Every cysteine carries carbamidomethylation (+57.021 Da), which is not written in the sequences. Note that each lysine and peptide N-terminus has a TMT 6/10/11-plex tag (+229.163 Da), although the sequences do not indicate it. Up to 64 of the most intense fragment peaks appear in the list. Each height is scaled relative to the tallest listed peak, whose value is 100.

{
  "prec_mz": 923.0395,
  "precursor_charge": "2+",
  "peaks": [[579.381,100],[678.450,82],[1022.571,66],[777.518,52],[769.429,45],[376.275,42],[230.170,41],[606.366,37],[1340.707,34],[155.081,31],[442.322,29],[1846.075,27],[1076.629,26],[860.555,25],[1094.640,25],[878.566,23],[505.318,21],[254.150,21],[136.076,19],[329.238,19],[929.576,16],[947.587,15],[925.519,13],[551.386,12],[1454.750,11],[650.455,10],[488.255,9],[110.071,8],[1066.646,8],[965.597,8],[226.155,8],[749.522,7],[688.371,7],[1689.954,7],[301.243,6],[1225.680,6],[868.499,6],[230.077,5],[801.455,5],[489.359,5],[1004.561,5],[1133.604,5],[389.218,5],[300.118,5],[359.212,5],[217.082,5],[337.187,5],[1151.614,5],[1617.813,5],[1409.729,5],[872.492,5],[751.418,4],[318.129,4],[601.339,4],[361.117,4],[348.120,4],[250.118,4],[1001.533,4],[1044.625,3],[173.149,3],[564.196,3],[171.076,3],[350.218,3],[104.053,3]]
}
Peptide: EELSLAENQLLK
Certainty: good
Modified residues: only the fixed ones | Share of listed intensity explained: 13% | Backbone bonds with an ion: 9 of 11 | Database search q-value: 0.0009 | Taxon: Homo sapiens | Measured neutral mass: 1844.064 Da | Order not shown by the fragments: N8-L10
Fragment assignments:
- 376.275: y1
- 489.359: y2
- 1044.625: y7
- 359.212: b1
- 488.255: b2
- 601.339: b3
- 688.371: b4
- 801.455: b5
- 872.492: b6
- 1001.533: b7
- 230.170: tag ion

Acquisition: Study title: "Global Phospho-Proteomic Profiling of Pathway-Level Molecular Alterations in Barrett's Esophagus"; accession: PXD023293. Species sampled: Homo sapiens. Proteins were subjected to digestion with trypsin. For these measurements the instrument was Q Exactive HF-X. Multiply charged fragments may be listed at their singly charged m/z, since the data were charge-deconvoluted.